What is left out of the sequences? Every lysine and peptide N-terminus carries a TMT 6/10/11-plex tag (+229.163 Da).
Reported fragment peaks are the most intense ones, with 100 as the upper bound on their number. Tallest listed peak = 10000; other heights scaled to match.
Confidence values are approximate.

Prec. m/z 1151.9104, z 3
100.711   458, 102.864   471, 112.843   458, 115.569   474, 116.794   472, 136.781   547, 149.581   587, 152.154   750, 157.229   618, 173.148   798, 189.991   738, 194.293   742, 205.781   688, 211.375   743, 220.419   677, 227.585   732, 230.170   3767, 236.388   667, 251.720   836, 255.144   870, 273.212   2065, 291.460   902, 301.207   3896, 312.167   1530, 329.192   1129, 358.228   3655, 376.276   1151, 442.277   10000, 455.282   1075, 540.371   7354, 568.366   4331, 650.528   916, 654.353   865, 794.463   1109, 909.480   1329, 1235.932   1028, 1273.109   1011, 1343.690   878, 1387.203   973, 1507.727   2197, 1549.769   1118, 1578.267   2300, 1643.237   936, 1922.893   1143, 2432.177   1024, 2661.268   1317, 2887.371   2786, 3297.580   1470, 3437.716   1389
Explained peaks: 329.192: y3+; 442.277: y4+; 654.353: y6+; 909.480: y9+; 301.207: b1+; 358.228: b2+; 455.282: b3+; 568.366: b4+; 794.463: b6+; 255.144: y2-NH3+; 312.167: y3-NH3+; 273.212: a1+; 540.371: a4+; 230.170: cleaved tag
Top candidate: AGPIPEVEEPQRPGQEGTSGNANPASPDLGPR - very likely, 90%
Molecular formula: C143[13C]4H234N43[15N]O52
Monoisotopic mass: 3452.7123 Da
Error: -0.9 ppm
Share of listed intensity explained: 56%
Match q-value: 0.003

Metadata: In terms of species, the sample is from Canis lupus familiaris. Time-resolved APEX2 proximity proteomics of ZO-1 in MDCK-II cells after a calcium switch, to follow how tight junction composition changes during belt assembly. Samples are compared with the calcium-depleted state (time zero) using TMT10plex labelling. Proteins were subjected to digestion with trypsin. Recorded on Orbitrap Fusion Lumos.